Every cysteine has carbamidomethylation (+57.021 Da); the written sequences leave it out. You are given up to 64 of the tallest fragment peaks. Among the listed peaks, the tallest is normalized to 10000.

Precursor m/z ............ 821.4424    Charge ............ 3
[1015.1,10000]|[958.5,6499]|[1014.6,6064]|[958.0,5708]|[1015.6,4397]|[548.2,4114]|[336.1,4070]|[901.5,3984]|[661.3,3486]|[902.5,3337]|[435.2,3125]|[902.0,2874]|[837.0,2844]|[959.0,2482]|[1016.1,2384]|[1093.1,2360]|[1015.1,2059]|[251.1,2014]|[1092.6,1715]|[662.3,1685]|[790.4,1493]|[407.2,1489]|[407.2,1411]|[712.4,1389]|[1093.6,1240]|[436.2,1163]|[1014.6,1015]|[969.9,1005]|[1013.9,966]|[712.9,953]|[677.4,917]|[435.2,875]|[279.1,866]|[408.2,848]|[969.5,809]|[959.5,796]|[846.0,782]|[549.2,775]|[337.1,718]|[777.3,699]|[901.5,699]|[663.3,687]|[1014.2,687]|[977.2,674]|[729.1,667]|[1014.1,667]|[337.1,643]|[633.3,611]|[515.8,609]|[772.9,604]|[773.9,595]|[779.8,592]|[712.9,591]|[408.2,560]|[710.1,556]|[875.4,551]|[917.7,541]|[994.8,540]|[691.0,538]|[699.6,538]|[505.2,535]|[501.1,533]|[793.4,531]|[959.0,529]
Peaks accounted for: y5 (505.2), y15^2 (772.9), y17^2 +GA (837.0), y18^2 +E (901.5), y19^2 +I (958.5), y20^2 +L (1015.1), y22^2 +GV (1093.1), b2 +DY (279.1), b3 +G (336.1), b4 +V (435.2), b5 +L (548.2), b6 +I (661.3), b7 +E (790.4), a2 (251.1), a4 (407.2), b5 iso1 (549.2), b6 iso1 (662.3)
Match: DYGVLIEGAGVALRGLFIIDGEGK
Assignment confidence: 0.90
Could also be: -
Molecular formula: C112H180N28O34
Matched intensity: 46%
Cleavages seen: 8 of 23
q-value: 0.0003
Neutral mass: 2461.305 Da
Residues whose order the peaks leave open: D1-Y2, G8-A9, G10-I19, D20-K24

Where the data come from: Organism: Euglena gracilis. Euglena gracilis cells were grown aerobically in nitrogen-free medium and then shifted to sealed, dark, non-shaken anaerobic incubation for 2 days, to study metabolic adaptation to anoxia. Global proteome, phosphoproteome and ubiquitome were profiled with three biological replicates per condition; these runs are the ubiquitinome (K-GG enriched) set. Sample details: strain: NIES-48; material: cells; treatment: aerobic; medium: nitrogen-free modified Cramer-Myers medium pH 3.5; extract: K-epsilon-GG ubiquitin remnant peptide enrichment; method: timsTOF HT, 60 min gradient, DDA. The proteins had been digested by trypsin. Fragment masses are of low resolution, good to about 0.5 m/z.